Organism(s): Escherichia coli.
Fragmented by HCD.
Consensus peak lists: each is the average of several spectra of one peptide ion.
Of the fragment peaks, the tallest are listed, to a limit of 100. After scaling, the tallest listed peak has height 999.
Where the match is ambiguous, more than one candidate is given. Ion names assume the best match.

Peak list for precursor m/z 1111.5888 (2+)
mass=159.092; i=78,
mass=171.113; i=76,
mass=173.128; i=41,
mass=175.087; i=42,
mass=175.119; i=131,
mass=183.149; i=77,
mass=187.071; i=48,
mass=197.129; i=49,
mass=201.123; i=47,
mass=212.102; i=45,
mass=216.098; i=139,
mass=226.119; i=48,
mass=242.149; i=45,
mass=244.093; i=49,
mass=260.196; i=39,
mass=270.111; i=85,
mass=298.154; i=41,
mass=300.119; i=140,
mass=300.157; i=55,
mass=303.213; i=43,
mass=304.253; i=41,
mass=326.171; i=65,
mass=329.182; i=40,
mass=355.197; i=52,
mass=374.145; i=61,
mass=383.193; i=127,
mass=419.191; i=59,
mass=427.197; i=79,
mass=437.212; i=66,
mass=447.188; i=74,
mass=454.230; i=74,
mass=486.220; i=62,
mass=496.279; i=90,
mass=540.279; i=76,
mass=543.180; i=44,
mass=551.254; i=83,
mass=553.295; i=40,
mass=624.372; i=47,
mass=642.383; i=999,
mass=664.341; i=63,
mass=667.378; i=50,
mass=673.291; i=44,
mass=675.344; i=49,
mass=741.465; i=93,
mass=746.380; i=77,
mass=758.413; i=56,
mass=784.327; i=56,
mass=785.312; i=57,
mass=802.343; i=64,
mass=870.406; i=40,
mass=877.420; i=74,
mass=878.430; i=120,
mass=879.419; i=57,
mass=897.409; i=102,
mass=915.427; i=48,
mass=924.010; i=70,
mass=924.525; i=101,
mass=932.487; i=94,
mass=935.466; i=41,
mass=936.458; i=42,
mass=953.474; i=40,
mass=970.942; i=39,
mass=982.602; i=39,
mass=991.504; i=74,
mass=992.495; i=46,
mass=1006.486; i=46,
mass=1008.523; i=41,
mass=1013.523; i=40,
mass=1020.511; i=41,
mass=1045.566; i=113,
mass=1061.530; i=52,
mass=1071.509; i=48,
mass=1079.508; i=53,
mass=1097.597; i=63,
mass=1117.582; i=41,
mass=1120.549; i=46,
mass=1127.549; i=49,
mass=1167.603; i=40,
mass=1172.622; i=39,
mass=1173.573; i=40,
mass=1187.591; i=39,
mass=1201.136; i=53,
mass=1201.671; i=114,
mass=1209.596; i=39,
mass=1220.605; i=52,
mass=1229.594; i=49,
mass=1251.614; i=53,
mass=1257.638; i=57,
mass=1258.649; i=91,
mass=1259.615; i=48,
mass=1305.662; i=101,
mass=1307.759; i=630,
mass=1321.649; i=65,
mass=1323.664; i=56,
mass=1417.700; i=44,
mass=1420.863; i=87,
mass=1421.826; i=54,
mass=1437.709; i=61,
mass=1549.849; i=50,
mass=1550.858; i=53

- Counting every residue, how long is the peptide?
  The peptide is 20 residues long.

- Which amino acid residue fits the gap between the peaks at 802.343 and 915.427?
  The gap equals 113.084 and corresponds to leucine or isoleucine (L/I), which has a residue mass of 113.084.

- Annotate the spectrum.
  260.196  y2
642.383  y6
741.465  y7
982.602  y9
1097.597  y10
1307.759  y12
1420.863  y13
1549.849  y14
187.071  b2
374.145  b4
673.291  b6
802.343  b7
915.427  b8
624.372  y6-H2O
543.180  b5-NH3
784.327  b7-H2O
785.312  b7-NH3
897.409  b8-H2O
270.111  internal PGD
326.171  internal PID
383.193  internal PGDI
454.230  internal PIDQ
496.279  internal PGDII
159.092  immonium W
1550.858  y14 iso1

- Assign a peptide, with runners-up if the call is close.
  1. GEN(ox)GWLEIPIDQLVPGDIIK (99%)

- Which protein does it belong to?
  Magnesium-transporting ATPase, P-type 1 (mgtA, P0ABB8), residues 167 to 186.

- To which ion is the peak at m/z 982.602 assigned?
  The ion y9 gives the peak at m/z 982.602; it corresponds to the last 9 residues (QLVPGDIIK), charge 1+.

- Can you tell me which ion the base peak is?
  Ion: y6. m/z: 642.383. Corresponds to the last 6 residues (PGDIIK), charge 1+.

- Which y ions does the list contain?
  y2, y6, y7, y9, y10, y12, y13 and y14.